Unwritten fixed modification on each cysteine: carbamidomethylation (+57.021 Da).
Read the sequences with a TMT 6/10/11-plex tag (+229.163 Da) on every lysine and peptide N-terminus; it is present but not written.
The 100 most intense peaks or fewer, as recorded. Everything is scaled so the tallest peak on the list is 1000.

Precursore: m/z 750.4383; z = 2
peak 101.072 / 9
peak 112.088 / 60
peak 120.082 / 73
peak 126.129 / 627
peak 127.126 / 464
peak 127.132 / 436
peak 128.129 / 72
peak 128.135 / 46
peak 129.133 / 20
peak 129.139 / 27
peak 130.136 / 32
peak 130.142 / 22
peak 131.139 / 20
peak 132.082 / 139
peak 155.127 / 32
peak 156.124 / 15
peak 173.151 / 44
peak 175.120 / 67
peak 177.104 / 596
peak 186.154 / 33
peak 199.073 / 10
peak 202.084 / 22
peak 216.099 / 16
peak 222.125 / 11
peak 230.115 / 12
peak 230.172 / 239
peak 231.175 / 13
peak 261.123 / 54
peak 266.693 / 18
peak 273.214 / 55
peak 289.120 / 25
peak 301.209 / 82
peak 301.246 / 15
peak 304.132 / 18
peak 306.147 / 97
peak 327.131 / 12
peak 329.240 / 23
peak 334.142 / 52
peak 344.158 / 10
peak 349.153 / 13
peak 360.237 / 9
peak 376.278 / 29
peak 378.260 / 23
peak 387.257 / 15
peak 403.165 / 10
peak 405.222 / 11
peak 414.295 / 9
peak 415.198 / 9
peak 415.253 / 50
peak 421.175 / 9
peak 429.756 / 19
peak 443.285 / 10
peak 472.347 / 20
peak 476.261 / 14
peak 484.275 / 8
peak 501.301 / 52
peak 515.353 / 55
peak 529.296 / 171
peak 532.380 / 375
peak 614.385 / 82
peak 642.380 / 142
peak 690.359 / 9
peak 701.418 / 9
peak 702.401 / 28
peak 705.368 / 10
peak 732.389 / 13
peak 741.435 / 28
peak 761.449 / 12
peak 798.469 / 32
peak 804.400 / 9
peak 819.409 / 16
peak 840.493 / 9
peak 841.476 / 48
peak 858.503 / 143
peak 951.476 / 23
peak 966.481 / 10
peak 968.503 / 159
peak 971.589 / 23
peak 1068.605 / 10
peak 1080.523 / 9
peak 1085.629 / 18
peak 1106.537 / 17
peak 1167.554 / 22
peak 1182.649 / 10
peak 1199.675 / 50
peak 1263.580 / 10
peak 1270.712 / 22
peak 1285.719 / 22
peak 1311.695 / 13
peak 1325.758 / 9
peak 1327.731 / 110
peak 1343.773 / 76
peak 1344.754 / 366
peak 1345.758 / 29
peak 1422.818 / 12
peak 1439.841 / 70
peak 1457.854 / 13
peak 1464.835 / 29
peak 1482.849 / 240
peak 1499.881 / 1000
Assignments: 175.120 y1; 532.380 y2; 761.449 y5; 858.503 y6; 429.756 y6²⁺; 971.589 y7; 1085.629 y8; 1199.675 y9; 301.209 b1; 415.253 b2; 529.296 b3; 642.380 b4; 968.503 b8; 1325.758 b9; 515.353 y2-NH3; 840.493 y6-H2O; 841.476 y6-NH3; 1068.605 y8-NH3; 1182.649 y9-NH3; 951.476 b8-NH3; 273.214 a1; 387.257 a2; 501.301 a3; 614.385 a4; 741.435 precursor-H2O²⁺; 1499.881 precursor; 327.131 int PGGD; 112.088 immonium R-NH3; 230.172 intact tag; 126.129 reporter ion; 127.126 reporter ion; 127.132 reporter ion; 128.129 reporter ion; 128.135 reporter ion; 129.133 reporter ion; 129.139 reporter ion; 130.136 reporter ion; 130.142 reporter ion; 131.139 reporter ion; 231.175 intact tag 13C
ID: ANNLPGGDKR - secure, 99%
Mods: only the fixed ones
Precursor mass error: -0.1 ppm
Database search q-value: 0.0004
Neutral mass: 1498.862 Da
Residues whose order the peaks leave open: G6-D8

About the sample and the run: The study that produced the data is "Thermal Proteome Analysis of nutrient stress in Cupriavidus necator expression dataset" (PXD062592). Species sampled: Cupriavidus necator H16. Sample details: strain: H16; material: cells. enzyme=trypsin. Recorded on Q Exactive. Peaks come from MaxQuant's processed lists, in which most multiply charged fragments are given as 1+.